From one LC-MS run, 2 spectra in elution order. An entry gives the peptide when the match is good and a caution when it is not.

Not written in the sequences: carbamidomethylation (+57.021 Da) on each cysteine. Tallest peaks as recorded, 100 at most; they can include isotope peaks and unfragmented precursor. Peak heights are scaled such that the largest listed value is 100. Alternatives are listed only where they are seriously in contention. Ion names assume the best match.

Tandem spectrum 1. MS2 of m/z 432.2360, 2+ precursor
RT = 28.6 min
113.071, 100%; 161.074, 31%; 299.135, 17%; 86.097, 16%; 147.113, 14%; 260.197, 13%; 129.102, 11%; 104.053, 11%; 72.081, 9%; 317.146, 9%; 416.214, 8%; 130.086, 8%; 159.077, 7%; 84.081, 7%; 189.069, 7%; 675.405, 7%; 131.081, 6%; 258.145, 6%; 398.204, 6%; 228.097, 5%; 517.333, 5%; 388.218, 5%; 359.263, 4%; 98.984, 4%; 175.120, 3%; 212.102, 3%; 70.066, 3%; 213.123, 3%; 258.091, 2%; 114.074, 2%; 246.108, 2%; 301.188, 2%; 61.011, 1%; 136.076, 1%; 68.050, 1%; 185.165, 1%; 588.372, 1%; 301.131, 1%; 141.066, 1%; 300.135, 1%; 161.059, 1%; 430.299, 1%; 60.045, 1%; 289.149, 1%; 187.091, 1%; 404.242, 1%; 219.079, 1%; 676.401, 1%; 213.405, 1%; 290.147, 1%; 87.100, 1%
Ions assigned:
- 60.045: immonium S
- 72.081: immonium V
- 84.081: immonium K-NH3
- 86.097: immonium L/I
- 87.100: immonium L/I M+1
- 104.053: immonium M
- 129.102: y1-H2O
- 130.086: y1-NH3
- 141.066: b2-CH4SO
- 147.113: y1
- 212.102: b3-CH4SO
- 258.091: b3-H2O
- 258.145: internal SAV
- 260.197: y2
- 359.263: y3
- 430.299: y4
- 517.333: y5
- 588.372: y6
Interpretation: GM[+15.9949]AASAVIK (prob. 95%)
Formula: C36H66N10O12S
Intensity explained: 32%
Order taken from the database: G1-A3

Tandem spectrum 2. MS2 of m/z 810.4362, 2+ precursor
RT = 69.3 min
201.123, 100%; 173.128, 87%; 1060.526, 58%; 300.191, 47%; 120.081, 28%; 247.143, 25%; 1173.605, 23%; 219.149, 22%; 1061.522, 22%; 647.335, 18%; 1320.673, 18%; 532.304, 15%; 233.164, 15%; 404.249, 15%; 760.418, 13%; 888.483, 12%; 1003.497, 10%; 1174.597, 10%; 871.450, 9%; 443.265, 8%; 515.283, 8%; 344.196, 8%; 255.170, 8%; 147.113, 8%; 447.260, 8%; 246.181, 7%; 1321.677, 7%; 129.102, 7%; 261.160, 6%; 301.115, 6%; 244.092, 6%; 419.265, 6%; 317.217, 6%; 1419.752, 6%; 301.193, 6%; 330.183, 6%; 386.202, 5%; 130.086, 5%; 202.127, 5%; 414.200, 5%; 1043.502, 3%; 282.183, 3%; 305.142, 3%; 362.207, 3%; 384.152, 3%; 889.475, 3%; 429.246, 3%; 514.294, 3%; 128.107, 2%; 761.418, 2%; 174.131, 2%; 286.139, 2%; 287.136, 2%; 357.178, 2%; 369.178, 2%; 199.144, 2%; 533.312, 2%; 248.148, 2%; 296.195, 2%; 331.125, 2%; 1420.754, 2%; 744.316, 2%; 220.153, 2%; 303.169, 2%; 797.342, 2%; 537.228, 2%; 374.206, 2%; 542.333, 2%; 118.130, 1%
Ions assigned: none
Interpretation: no confident match

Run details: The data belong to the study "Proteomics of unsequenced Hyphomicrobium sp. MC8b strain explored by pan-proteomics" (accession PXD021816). The sample is from Hyphomicrobium sp. MC8b. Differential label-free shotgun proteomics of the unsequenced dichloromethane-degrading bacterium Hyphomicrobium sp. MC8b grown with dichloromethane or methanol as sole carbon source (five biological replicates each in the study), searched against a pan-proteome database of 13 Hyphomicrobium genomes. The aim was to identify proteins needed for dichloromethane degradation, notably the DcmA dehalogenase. Recorded for this sample: strain: MC8b; material: cells; medium: mineral minimal medium; time: exponential phase; genome: PRJEB40967. Peptides were generated by digestion with trypsin. Analysis was carried out on Q Exactive HF.